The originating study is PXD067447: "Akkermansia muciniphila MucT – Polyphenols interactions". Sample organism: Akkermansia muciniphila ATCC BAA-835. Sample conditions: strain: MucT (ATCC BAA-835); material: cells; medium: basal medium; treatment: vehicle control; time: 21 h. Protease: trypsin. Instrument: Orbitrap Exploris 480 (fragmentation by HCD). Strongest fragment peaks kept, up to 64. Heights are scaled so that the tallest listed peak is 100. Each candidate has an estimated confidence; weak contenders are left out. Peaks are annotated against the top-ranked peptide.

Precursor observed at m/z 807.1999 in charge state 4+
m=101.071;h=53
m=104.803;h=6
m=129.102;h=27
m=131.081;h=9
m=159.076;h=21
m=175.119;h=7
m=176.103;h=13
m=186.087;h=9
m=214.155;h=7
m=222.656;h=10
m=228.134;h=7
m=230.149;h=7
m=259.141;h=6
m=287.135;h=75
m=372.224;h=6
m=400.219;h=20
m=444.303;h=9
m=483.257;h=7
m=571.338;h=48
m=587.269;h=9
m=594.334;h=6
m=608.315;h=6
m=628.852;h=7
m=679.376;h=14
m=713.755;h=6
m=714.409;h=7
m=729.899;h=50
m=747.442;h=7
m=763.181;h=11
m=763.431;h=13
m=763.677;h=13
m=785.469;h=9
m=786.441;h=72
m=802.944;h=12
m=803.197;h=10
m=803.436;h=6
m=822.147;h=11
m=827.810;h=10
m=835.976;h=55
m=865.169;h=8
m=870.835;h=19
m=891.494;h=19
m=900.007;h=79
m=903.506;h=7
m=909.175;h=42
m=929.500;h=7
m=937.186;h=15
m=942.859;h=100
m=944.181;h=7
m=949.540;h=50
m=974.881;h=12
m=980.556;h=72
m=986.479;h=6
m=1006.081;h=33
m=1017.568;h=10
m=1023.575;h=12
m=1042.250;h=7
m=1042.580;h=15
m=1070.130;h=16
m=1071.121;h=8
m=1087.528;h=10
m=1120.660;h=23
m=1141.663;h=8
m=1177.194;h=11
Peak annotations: y1 at 175.119, y3 at 444.303, y3++ at 222.656, y10 at 1141.663, y10++ at 571.338, y11++ at 628.852, y12++ at 679.376, y13++ at 729.899, y14++ at 786.441, y15++ at 835.976, y16++ at 900.007, y17++ at 949.540, y18++ at 1006.081, y19++ at 1070.130, y19+++ at 713.755, y20++ at 1120.660, y20+++ at 747.442, y21++ at 1177.194, y23+++ at 870.835, y24+++ at 909.175, y25+++ at 942.859, y26+++ at 980.556, y28+++ at 1042.250, b2 at 159.076, b3 at 287.135, b4 at 400.219, b9 at 986.479, b10 at 1087.528, b11++ at 608.315, y16-NH3++ at 891.494, b5-H2O at 483.257, a2 at 131.081, a3 at 259.141, a4 at 372.224, precursor-NH3++++ at 802.944, GQ internal at 186.087, VQ internal at 228.134, TK internal at 230.149, Q immonium at 101.071, precursor-NH3++++ iso1 at 803.197, y28+++ iso1 at 1042.580
Best match: TGQLTDEQLTKIVQVITTDGILIEGDLRR (99%)
Calculated mass: 3224.7616 Da
Error: +2.7 ppm
Intensity explained: 82%
Backbone bonds with an ion: 20 of 28
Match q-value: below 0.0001